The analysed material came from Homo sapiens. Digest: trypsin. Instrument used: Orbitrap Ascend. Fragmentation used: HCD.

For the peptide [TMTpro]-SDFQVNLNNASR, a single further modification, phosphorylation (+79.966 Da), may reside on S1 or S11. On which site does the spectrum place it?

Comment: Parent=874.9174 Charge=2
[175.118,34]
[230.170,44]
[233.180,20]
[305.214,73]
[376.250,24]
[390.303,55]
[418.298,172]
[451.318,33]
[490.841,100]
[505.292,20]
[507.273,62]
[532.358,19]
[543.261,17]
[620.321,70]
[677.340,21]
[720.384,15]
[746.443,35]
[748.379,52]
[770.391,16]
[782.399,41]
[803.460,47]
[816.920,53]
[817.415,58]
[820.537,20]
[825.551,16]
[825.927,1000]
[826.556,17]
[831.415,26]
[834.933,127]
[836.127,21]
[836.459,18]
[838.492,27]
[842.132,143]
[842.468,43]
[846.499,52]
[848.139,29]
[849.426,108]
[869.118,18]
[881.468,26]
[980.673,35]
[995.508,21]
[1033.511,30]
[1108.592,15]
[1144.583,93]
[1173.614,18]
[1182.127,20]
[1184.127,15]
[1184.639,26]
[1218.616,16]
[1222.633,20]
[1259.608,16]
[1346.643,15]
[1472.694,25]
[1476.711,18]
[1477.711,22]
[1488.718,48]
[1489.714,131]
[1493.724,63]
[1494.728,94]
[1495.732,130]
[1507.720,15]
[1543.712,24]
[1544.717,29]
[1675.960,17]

Position of the modification: S11. Written out: [TMTpro]-SDFQVNLNNAS[Phospho]R. b(2) at 507.273, b(4) at 782.399 and b(5) at 881.468 can be explained by S11 but not by S1.

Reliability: 99%
Ions assigned: y(1) = 175.118, whole tag = 305.214, b(2) = 507.273, y(5)-H3PO4 = 543.261, y(7)-H3PO4 = 770.391, b(4) = 782.399, precursor-H3PO4 2+ = 825.927, b(5) = 881.468, b(6) = 995.508, b(7) = 1108.592, y(10)-H3PO4 = 1144.583, b(8) = 1222.633, y(11)-H3PO4 = 1259.608